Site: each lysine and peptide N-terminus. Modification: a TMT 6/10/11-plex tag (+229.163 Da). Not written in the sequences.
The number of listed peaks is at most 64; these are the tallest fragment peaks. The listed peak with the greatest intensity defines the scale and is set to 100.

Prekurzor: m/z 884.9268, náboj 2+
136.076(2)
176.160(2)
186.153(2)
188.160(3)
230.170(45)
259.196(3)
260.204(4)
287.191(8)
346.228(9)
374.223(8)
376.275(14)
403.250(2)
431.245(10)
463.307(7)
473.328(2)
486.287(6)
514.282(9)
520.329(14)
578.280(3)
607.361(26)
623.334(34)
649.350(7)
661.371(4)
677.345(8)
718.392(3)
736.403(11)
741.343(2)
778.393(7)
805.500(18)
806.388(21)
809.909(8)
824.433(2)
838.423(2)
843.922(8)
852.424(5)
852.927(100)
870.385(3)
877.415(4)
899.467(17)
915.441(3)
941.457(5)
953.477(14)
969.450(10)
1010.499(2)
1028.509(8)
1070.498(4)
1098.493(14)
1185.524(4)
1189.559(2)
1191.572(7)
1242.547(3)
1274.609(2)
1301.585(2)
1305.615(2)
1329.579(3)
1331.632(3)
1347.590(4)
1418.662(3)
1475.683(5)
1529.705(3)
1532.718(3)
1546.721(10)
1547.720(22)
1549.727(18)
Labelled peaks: y1 (376.28); y2 (463.31); y3 (520.33); y4 (607.36); y5 (736.40); y6 (899.47); y7 (1028.51); y8 (1191.57); b1 (287.19); b2 (374.22); b3 (431.25); b4 (578.28); b5 (741.34); b6 (870.39); y5-H2O (718.39); y7-H2O (1010.50); y9-CH4SO (1274.61); y10-CH4SO (1331.63); y11-CH4SO (1418.66); b4-CH4SO (514.28); b5-CH4SO (677.35); b6-CH4SO (806.39); b7-CH4SO (969.45); b8-CH4SO (1098.49); b9-CH4SO (1185.52); b10-CH4SO (1242.55); b11-CH4SO (1329.58); a1 (259.20); a2 (346.23); a3 (403.25); prec-CH4SO++ (852.93); immonium Y (136.08); tag ion (230.17)
Putative peptide: GSGM[+15.9949]YEYESGSK
Conf.: 99%
Other possibilities: none found
Molecular formula: C70[13C]8H119N15[15N]2O27S
Precursor mass error: -0.0 ppm
Intensity explained: 64%
Bond coverage: 11 of 11
Order not shown by the fragments: none

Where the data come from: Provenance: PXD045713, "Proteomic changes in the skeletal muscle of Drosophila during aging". Biological source: Drosophila melanogaster. Recorded for this sample: run type: fraction series; strain: w1118; material: thorax (skeletal muscle), male; mixed conditions: age 1 week and 8 weeks; fraction: 9. Digestion enzyme: trypsin. These are HCD spectra acquired on Orbitrap Fusion.